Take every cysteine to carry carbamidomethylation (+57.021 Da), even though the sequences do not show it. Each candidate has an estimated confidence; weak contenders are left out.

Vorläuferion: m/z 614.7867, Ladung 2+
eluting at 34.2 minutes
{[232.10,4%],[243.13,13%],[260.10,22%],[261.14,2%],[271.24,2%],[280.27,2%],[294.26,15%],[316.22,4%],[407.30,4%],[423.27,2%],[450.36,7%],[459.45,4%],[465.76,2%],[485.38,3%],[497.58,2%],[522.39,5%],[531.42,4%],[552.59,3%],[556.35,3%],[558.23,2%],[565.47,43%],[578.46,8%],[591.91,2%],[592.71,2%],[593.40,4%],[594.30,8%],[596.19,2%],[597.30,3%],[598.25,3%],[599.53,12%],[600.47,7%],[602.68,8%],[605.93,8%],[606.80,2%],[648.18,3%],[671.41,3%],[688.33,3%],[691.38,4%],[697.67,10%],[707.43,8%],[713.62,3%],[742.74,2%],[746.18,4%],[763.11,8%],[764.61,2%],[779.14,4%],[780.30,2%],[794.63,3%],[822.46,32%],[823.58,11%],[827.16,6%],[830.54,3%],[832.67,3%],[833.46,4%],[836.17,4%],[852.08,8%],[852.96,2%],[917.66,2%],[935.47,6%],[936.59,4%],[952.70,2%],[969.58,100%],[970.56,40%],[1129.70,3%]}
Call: VCFDEQGVFK
Certainty: very strong
Formula: C55H81N13O17S
Monoisotopic mass: 1227.5594 Da
Matched intensity: 66%
Bond coverage: 7 of 9
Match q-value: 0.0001
Organism: Trypanosoma brucei
Precursor neutral mass: 1227.559 Da
Residues whose order the peaks leave open: G7-V8, F9-K10
Labelled peaks: 969.58 is y8; 565.47 is y9(2+); 970.56 is y8 iso1; 822.46 is y7; 260.10 is b2; 294.26 is y2; 243.13 is b2-17; 823.58 is y7 iso1; 707.43 is y6; 605.93 is p-18(2+); 578.46 is y5; 450.36 is y4; 935.47 is b8; 522.39 is b4; 407.30 is b3; 936.59 is b8 iso1; 232.10 is a2; 485.38 is y8(2+); 1129.70 is y9

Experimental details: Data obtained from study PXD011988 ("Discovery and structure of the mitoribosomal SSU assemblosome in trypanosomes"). The analysed material came from Trypanosoma brucei brucei TREU927. The sample: strain: TREU927; material: affinity-purified mitoribosomal small subunit assembly intermediate. Enzymatic digestion was performed using trypsin. For these measurements the instrument was LTQ Orbitrap Elite. MS2 resolution: low (0.5 m/z tolerance).